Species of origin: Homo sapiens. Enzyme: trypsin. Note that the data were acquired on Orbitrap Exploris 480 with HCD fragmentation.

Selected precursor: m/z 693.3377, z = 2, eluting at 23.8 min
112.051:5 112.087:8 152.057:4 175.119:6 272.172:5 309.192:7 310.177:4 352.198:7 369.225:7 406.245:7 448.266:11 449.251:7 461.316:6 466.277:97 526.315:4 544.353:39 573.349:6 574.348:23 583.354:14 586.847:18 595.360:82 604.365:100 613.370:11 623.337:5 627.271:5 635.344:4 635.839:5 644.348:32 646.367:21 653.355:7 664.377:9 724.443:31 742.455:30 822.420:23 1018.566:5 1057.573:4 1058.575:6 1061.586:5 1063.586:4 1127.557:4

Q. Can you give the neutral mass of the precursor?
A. The calculation (m/z − 1.00728) × 2 returns 1384.661 Da.

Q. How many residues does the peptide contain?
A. Peptide length = 8 residues.

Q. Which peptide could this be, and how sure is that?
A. [TMTpro]-RT[Phospho]PT[Phospho]PPPR, probability 99%

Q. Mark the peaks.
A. immonium R-NH3 112.087 | y1 175.119 | y2 272.172 | y3-NH3 352.198 | y3 369.225 | y4-H2O 448.266 | y4-NH3 449.251 | b1 461.316 | y4 466.277 | b2-H3PO4 544.353 | prec-H3PO4++ 644.348 | y6-H3PO4 646.367 | b4-H3PO4 822.420

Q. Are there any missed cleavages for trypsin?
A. Cleavage was missed after R1, for a total of 1.